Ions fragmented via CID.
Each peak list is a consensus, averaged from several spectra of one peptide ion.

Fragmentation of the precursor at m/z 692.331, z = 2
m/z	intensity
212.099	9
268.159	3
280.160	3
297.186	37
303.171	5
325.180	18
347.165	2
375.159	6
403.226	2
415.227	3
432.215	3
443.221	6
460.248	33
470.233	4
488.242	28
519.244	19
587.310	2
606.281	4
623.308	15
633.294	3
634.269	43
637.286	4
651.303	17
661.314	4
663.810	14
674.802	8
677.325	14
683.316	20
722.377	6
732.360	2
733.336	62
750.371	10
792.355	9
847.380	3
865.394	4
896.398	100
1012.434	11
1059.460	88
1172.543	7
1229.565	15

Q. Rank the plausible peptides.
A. GPGLYYVDSEGAR (very strong)

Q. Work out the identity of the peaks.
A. 212.099 [b3+], 268.159 [PGL internal], 297.186 [a4+], 303.171 [y3+], 325.180 [b4+], 432.215 [y4+], 460.248 [a5+], 470.233 [b5-H2O+], 488.242 [b5+], 519.244 [y5+], 606.281 [y11-H2O++], 623.308 [a6+], 633.294 [b6-H2O+], 634.269 [y6+], 651.303 [b6+], 663.810 [y12++], 683.316 [parent-H2O++], 722.377 [a7+], 732.360 [b7-H2O+], 733.336 [y7+], 750.371 [b7+], 847.380 [b8-H2O+], 865.394 [b8+], 896.398 [y8+], 1059.460 [y9+], 1172.543 [y10+], 1229.565 [y11+]

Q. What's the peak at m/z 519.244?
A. Identity of m/z 519.244: y5+ - the last 5 residues (SEGAR), charge 1+.